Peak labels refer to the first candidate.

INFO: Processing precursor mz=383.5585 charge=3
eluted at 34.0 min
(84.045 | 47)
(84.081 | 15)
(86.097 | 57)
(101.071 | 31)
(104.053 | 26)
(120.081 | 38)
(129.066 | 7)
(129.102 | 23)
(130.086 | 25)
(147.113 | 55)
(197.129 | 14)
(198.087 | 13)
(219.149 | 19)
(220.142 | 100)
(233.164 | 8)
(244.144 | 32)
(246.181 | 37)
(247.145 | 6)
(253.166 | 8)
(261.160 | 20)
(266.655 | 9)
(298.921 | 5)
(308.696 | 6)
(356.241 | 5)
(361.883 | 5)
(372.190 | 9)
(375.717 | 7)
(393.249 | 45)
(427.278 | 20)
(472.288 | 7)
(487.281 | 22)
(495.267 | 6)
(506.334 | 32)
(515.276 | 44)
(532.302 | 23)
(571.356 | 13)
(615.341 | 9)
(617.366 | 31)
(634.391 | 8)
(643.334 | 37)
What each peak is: 147.113 = y1, 246.181 = y2, 393.249 = y3, 197.129 = y3^2, 506.334 = y4, 634.391 = y5, 515.276 = b5, 643.334 = b6, 129.102 = y1-H2O, 130.086 = y1-NH3, 617.366 = y5-NH3, 253.166 = b2-NH3, 487.281 = a5, 615.341 = a6, 219.149 = FV-CO internal, 233.164 = IF-CO internal, 247.145 = FV internal, 261.160 = IF internal, 84.045 = immonium Q-NH3, 84.081 = immonium K-NH3, 86.097 = immonium L/I, 101.071 = immonium Q, 104.053 = immonium M, 120.081 = immonium F
Assignment: LRGGMQIFVK, 99%
PTMs: none
Calculated mass: 1147.6536 Da
Intensity explained: 71%
Cleavages seen: 5 of 9
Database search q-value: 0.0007
Neutral mass: 1147.654 Da
Order not shown by the fragments: L1-M5

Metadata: Taxon: Homo sapiens. Recorded for this sample: strain: HEK293T; material: cells; extract: GST-linear TUBE pulldown, in-gel tryptic digest. The enzyme used for digestion was trypsin. Spectra were acquired by HCD fragmentation; the instrument was Q Exactive.